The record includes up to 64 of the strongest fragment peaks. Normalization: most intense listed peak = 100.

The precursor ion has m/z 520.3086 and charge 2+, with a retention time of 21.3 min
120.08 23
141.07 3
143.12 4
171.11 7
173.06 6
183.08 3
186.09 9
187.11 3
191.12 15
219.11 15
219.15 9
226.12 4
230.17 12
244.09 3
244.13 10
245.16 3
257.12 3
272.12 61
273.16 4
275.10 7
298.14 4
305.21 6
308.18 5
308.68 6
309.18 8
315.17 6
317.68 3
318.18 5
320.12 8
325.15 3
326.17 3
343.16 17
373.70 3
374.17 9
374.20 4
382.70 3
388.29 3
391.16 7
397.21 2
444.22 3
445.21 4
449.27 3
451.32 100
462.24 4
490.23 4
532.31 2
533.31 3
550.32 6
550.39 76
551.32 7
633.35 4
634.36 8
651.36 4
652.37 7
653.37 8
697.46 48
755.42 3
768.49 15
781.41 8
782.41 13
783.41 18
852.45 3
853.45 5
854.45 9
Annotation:
451.32: y1
550.39: y2
272.12: b3
697.46: y3
120.08: imm(F)
343.16: b4
219.11: internal AF
768.49: y4
191.12: internal AF-CO
244.13: a3
171.11: internal VA
173.06: b2
315.17: a4
305.21: cleaved tag
318.18: internal VAF
490.23: b5
462.24: a5
143.12: internal VA-CO
325.15: b4-H2O
Best hit: GDVAFVK[TMTpro] (probable, 95%)
Modified residues: a TMTpro tag on K7 | Formula: C42[13C]7H79N9[15N]2O13 | Monoisotopic mass: 1038.6034 Da | Precursor error: -0.8 ppm | Backbone bonds with an ion: 5 of 6 | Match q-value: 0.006

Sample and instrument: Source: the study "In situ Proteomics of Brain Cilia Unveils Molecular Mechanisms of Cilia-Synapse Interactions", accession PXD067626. The material is from Mus musculus. Proximity biotinylation with an Arl13b-TurboID knock-in mouse was used to map the proteome of primary cilia in brain and compare it with kidney cilia. Streptavidin-enriched biotinylated proteins from TurboID and control tissues were quantified by multiplexed TMTpro proteomics after high-pH fractionation. Experimental condition: extract: streptavidin-enriched biotinylated proteins; fraction: fraction 5. The digesting enzyme was trypsin. Ion dissociation was performed by HCD.